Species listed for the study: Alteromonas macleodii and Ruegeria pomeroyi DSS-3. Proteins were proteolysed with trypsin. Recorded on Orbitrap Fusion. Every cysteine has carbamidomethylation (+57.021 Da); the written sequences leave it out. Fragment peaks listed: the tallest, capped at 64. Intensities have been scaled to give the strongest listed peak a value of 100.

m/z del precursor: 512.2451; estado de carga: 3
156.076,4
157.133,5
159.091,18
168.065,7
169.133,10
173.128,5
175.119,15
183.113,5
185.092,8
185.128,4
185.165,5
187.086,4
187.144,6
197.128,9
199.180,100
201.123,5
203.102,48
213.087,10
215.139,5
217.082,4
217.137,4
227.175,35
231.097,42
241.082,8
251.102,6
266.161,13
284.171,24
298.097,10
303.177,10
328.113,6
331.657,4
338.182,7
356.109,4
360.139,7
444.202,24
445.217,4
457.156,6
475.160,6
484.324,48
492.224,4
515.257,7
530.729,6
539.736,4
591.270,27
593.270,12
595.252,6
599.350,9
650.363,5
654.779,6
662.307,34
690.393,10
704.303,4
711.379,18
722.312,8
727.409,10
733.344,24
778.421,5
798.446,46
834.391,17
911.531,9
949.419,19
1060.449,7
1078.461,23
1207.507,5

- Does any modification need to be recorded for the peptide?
  No reportable modification.

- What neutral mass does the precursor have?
  Neutral mass = 3 × (m/z − 1.00728) = 1533.713 Da.

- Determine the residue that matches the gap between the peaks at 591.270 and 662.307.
  Here the gap is 71.037, a match for alanine (A) with its residue mass of 71.037.

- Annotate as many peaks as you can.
  284.171 y2, 444.202 y3, 591.270 y4, 662.307 y5, 331.657 y5²⁺, 733.344 y6, 834.391 y7, 949.419 y8, 1078.461 y9, 539.736 y9²⁺, 1207.507 y10, 654.779 y11²⁺, 227.175 b2, 266.161 y2-H2O, 1060.449 y9-H2O, 530.729 y9-H2O²⁺, 595.252 y10-H2O²⁺, 199.180 a2, 187.144 LT-CO internal, 197.128 LT-H2O internal, 203.102 TE-CO internal, 213.087 TE-H2O internal, 215.139 LT internal, 217.082 DT internal, 231.097 TE internal, 298.097 CH internal, 360.139 TEE internal

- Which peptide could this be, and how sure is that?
  LLTEEDTAAFCHK (prob. 0.99)
Probable second peptide in the scan: ILAQDPVLR/2 at m/z 512.81, with 175.119 y1, 484.324 y4, 599.350 y5, 727.409 y6, 798.446 y7, 911.531 y8